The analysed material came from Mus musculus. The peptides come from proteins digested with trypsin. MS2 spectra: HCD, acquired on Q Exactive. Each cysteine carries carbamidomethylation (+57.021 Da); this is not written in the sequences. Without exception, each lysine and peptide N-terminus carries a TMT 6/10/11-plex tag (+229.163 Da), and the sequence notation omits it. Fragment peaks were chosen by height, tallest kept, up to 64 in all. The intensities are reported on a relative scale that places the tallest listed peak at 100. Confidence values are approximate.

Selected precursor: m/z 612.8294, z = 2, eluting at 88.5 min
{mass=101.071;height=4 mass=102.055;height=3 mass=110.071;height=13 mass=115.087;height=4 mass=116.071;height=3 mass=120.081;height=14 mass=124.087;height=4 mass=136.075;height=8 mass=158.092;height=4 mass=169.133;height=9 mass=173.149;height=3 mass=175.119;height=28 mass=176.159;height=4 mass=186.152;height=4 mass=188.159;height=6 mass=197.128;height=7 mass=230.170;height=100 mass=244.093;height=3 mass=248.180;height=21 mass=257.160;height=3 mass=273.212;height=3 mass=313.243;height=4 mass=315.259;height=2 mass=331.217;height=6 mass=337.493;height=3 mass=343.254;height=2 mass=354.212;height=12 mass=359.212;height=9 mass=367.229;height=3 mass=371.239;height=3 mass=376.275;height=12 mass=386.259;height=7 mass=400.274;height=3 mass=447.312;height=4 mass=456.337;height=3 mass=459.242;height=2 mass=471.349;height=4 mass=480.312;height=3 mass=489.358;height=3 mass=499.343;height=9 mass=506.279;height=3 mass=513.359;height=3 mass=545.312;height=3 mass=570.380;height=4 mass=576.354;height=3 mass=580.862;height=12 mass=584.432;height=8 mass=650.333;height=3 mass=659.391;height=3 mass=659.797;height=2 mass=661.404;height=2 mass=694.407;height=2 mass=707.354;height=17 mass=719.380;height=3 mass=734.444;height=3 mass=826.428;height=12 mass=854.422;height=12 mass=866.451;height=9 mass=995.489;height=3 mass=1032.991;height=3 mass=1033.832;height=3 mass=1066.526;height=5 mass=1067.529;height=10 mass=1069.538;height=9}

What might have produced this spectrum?
1. EFGSGFPVR (prob. 99%)

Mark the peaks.
cleaved tag = 230.170, y1 = 175.119, b5 = 707.354, immonium F = 120.081, b6 = 854.422, a6 = 826.428, y3-NH3 = 354.212, y8 = 866.451, b1 = 359.212, a1 = 331.217, y1-NH3 = 158.092, y3 = 371.239, b2 = 506.279, b4 = 650.333, y2-NH3 = 257.160, y7 = 719.380, immonium E = 102.055

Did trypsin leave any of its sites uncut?
Missed sites: 0.

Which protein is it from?
Lysine-specific demethylase 5B (Kdm5b, Q80Y84), residues 433 to 441.

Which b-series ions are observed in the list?
b1, b2, b4, b5 and b6.